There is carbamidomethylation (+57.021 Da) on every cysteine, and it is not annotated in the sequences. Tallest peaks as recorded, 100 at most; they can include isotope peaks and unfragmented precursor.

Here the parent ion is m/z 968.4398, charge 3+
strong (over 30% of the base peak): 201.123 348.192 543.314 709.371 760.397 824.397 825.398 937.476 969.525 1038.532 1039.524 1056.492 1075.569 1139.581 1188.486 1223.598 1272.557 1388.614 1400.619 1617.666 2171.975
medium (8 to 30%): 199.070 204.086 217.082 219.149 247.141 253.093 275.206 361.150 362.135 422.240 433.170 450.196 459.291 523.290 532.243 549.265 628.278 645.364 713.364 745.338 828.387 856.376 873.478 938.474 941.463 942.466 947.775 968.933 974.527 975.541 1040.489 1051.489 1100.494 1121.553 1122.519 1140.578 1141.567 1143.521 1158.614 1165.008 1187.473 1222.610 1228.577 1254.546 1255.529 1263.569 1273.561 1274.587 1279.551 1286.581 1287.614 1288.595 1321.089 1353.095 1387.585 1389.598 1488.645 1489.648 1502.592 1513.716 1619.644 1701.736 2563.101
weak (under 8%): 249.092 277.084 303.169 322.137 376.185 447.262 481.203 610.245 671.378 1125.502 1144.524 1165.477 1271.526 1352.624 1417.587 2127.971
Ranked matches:
1. TVFVEHDLDSEDTEM(+15.99)TTIDWTM(+15.99)KK | confident, 99%
Mods: oxidation on M15 and oxidation on M22; Molecular formula: C124H191N29O47S2; Calculated mass: 2902.2889 Da; Share of listed intensity explained: 59%; Bonds covered: 20 of 23; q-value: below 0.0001; Protein match: Elongation factor 3 (SMACR_03040, A0A8S8ZNZ7); Taxon: Sordaria macrospora; Residues whose order the peaks leave open: T1-V2, E5-H6
Peak annotations: internal SE-18 (199.07) | b(2) (201.12) | internal SE (217.08) | internal VF-28 (219.15) | internal VF (247.14) | internal M(+15.99)T (249.09) | internal HD (253.09) | y(2) (275.21) | internal EM(+15.99) (277.08) | b(3) (348.19) | internal FVE (376.19) | y(3) (422.24) | b(4) (447.26) | y(4)-64 (459.29) | internal VEHD (481.20) | y(4) (523.29) | y(5) (709.37) | b(6) (713.36) | y(6)-64 (760.40) | y(6) (824.40) | y(6) isotope (825.40) | b(7) (828.39) | y(7)-64 (873.48) | y(7) (937.48) | y(7) isotope (938.47) | b(8) (941.46) | b(8) isotope (942.47) | y(8)-64 (974.53) | y(8) (1038.53) | b(9) (1056.49) | y(9)-64 (1075.57) | y(9)-18 (1121.55) | b(10)-18 (1125.50) | y(9) (1139.58) | y(9) isotope (1140.58) | b(10) (1143.52) | b(10) isotope (1144.52) | y(10)-64 (1222.61) | b(11)-18 (1254.55) | b(11) (1272.56) | b(11) isotope (1273.56) | b(12) (1387.59) | b(13) (1488.65) | b(13) isotope (1489.65) | b(14) (1617.67)
Further peaks fit a co-eluting peptide: QSYAVIAASGANASTLHYEANDQPLEGK (3+), giving b(4) (450.20) | y(5) (543.31) | b(5) (549.27) | y(13) (1513.72)

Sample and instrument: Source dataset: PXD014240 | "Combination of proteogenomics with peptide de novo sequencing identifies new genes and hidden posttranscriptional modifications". The sample comes from Sordaria macrospora. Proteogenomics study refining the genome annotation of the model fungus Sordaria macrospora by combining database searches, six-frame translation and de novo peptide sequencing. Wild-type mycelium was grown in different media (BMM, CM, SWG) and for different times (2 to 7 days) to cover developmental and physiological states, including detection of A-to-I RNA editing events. Experimental condition: strain: R19027 (wild type); genotype: wild type; genome: PRJNA391581; material: mycelium; time: 7 days; medium: BMM liquid medium; method: trypsin digestion, pH 8. Digestion enzyme: trypsin.